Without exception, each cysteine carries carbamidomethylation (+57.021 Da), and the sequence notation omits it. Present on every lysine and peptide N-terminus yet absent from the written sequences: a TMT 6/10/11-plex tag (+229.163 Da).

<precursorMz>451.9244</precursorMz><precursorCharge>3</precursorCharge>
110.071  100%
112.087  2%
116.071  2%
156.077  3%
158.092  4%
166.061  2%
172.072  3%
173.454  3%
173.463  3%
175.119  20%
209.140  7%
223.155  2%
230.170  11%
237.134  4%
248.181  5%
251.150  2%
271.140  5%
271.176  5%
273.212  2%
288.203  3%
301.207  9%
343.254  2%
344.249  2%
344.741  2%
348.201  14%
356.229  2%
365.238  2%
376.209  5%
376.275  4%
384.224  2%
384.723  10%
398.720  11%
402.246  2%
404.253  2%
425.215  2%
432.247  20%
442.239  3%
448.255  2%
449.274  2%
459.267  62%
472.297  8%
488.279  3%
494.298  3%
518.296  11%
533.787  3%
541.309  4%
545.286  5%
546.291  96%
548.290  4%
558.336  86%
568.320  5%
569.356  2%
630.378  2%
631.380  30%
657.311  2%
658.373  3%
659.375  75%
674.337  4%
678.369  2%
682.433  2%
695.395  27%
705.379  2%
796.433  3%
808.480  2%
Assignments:
- 175.119: y1
- 288.203: y2
- 402.246: y3
- 459.267: y4
- 558.336: y5
- 695.395: y6
- 348.201: y6^2
- 808.480: y7
- 301.207: b1
- 432.247: b2
- 546.291: b3
- 659.375: b4
- 796.433: b5
- 398.720: b5^2
- 448.255: b6^2
- 533.787: b8^2
- 158.092: y1-NH3
- 271.176: y2-NH3
- 442.239: y4-NH3
- 541.309: y5-NH3
- 678.369: y6-NH3
- 273.212: a1
- 404.253: a2
- 518.296: a3
- 631.380: a4
- 172.072: int(GN)
- 209.140: int(HV-CO)
- 223.155: int(LH-CO)
- 237.134: int(HV)
- 251.150: int(LH)
- 271.140: int(VGN)
- 384.224: int(VGNL)
- 110.071: H immonium
- 112.087: R-NH3 immonium
- 230.170: cleaved tag
Putative IDs: {"AMNLHVGNLR": "99%"}
Mods: only the fixed ones
Molecular formula: C55[13C]4H101N18[15N]O15S
Theoretical neutral mass: 1352.7550 Da
Backbone bonds with an ion: 9 of 9
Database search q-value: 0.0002
Source protein: Tyrosine-protein phosphatase non-receptor type 23 (PTPN23, Q9H3S7)
Protein positions: 518-527
Species: Homo sapiens
Measured neutral mass: 1352.751 Da
Residues whose order the peaks leave open: none

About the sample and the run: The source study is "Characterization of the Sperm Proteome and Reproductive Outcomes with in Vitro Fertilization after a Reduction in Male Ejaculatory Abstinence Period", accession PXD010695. This one is from Homo sapiens. Sample conditions: material: sperm from semen; clinical group: normal. The peptides result from digestion with trypsin. Peptides were fragmented with HCD and the spectra were recorded on Orbitrap Fusion.